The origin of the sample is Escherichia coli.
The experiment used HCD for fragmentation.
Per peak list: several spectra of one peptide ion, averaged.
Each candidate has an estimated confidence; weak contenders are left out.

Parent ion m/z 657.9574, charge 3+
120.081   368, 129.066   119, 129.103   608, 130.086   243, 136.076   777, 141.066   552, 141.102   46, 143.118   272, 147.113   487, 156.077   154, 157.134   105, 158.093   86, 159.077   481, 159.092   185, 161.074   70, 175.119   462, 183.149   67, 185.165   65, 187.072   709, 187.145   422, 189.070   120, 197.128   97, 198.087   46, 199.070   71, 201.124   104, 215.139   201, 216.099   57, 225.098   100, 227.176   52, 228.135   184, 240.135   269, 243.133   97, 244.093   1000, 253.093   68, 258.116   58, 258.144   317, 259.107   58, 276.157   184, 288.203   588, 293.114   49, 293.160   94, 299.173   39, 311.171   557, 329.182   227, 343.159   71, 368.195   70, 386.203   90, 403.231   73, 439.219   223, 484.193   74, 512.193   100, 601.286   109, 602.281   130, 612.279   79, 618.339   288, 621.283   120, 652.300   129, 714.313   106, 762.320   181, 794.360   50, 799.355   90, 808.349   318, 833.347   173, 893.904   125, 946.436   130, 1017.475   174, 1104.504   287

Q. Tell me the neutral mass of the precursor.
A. 1970.850 Da, found by subtracting 1.00728 from the m/z and multiplying the difference by 3.

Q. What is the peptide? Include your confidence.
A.
#1 ADGLGMADHSALAC(+57.02)YYEK - 99%

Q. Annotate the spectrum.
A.
| m/z | ion |
|---|---|
| 244.09 | b3 |
| 136.08 | imm. Y |
| 187.07 | b2 |
| 129.10 | y1-18 |
| 147.11 | y1 |
| 159.08 | a2 |
| 808.35 | y14(2+) |
| 258.14 | y2-18 |
| 1104.50 | y9 |
| 130.09 | y1-17 |
| 439.22 | y3 |
| 228.14 | int(GLG) |
| 276.16 | y2 |
| 762.32 | y5 |
| 1017.48 | y8 |
| 833.35 | y6 |
| 946.44 | y7 |
| 602.28 | y4 |
| 621.28 | y10(2+) |
| 189.07 | int(GM) |
| 714.31 | y12(2+) |
| 225.10 | int(HS) |
| 612.28 | y10-18(2+) |
| 343.16 | int(DGLG) |
| 161.07 | int(GM-28) |
| 253.09 | int(DH) |
| 216.10 | a3 |
| 293.11 | int(YE) |

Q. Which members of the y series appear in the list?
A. y1, y2, y3, y4, y5, y6, y7, y8, y9, y10, y12 and y14.

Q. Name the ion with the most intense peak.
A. m/z 244.093 = b3; the first 3 residues (ADG), charge 1+.

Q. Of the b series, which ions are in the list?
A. b2 and b3.

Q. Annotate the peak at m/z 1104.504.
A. The signal at m/z 1104.504 is annotated y9: the last 9 residues (SALACYYEK), charge 1+.